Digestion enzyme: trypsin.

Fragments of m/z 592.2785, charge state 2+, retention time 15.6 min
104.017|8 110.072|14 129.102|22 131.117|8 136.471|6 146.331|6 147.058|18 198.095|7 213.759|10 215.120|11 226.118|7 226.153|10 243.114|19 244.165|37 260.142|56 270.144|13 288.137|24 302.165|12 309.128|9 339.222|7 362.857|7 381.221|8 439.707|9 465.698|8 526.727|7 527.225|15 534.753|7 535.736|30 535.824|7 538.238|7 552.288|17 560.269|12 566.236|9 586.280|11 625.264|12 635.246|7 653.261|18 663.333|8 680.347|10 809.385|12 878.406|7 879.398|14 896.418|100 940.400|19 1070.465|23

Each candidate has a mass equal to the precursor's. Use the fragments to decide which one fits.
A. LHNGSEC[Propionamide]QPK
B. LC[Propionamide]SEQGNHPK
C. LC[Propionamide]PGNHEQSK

B, sequence LC[Propionamide]SEQGNHPK. A count of matched b and y ions gives 4 for A, 10 for B and 4 for C.

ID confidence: 90%
Fragment annotation: imm(H) at 110.072, y1-H2O at 129.102, y2-H2O at 226.153, y2 at 244.165, a2 at 260.142, b2 at 288.137, int. GNH at 309.128, y3 at 381.221, y8-H2O^2+ at 439.707, y9-H2O^2+ at 526.727, y9-NH3^2+ at 527.225, y9^2+ at 535.736, y5 at 552.288, y6 at 680.347, y7 at 809.385, y8-H2O at 878.406, y8-NH3 at 879.398, y8 at 896.418, b8 at 940.400, y9 at 1070.465